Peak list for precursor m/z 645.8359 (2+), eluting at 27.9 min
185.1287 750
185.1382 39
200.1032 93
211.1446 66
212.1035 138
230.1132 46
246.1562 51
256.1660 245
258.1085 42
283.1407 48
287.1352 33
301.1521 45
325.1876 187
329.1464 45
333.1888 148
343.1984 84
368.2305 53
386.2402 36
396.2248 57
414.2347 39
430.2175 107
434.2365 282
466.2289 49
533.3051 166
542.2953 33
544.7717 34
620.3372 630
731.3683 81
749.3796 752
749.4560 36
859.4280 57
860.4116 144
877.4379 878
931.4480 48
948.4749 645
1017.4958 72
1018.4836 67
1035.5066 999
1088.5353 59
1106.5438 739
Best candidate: ALASAQESVTSAR
ID confidence: 99%
Close rivals: nothing close
Mods: none; Molecular formula: C52H91N17O21; Intensity explained: 96%; Bonds covered: 10 of 12; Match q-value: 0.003; Source protein: Exonuclease SbcC (sbcC, Q8KDA7); Protein positions: 340-352; Organism: Chlorobaculum tepidum
Fragment annotation: 246.1562 y_2 | 333.1888 y_3 | 434.2365 y_4 | 533.3051 y_5 | 620.3372 y_6 | 749.3796 y_7 | 877.4379 y_8 | 948.4749 y_9 | 1035.5066 y_10 | 1106.5438 y_11 | 185.1287 b_2 | 256.1660 b_3 | 343.1984 b_4 | 414.2347 b_5 | 542.2953 b_6 | 731.3683 y_7-18 | 859.4280 y_8-18 | 860.4116 y_8-17 | 430.2175 y_8-18^2 | 931.4480 y_9-17 | 466.2289 y_9-17^2 | 1017.4958 y_10-18 | 1018.4836 y_10-17 | 1088.5353 y_11-18 | 544.7717 y_11-18^2 | 325.1876 b_4-18 | 396.2248 b_5-18 | 386.2402 a_5 | 200.1032 int(AQ) | 212.1035 int(ASA-18) | 230.1132 int(ASA) | 258.1085 int(QE) | 287.1352 int(SAQ) | 329.1464 int(AQE)

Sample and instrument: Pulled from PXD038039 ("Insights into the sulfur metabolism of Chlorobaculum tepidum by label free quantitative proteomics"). Taxonomy: Chlorobaculum tepidum TLS. Conditions of this sample: material: extracellular sulfur globules; time: 40 hours post incubation. Peptides were produced with trypsin as the protease. MS2 fragmentation method: HCD.